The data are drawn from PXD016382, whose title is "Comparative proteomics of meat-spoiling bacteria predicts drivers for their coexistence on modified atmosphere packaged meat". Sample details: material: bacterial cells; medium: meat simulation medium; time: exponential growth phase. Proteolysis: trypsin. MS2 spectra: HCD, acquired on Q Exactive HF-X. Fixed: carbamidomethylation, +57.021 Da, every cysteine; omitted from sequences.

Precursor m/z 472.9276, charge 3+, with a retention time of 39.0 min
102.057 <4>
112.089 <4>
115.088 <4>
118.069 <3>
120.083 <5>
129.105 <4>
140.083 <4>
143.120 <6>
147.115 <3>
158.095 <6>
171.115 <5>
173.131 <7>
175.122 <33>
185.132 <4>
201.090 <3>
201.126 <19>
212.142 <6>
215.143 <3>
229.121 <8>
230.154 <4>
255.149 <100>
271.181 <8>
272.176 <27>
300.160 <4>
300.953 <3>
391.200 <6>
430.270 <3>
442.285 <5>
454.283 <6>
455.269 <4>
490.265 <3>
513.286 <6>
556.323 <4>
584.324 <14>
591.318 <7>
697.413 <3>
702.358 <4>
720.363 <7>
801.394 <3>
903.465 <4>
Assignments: {"y1 +R": 175.122, "y3 +SE": 391.200, "y4 +V": 490.265, "y5 +T": 591.318, "y6 +E": 720.363, "b4": 513.286, "b5 +A": 584.324, "b6 +L": 697.413, "y1-NH3": 158.095, "y6-H2O": 702.358, "imm. E": 102.057, "imm. R-NH3": 112.089}
First choice: RLENALETVSER (prob. 99%)
Mods: none | Monoisotopic mass: 1415.7369 Da | Precursor mass error: +17.0 ppm | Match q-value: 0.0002 | Organism: Brochothrix thermosphacta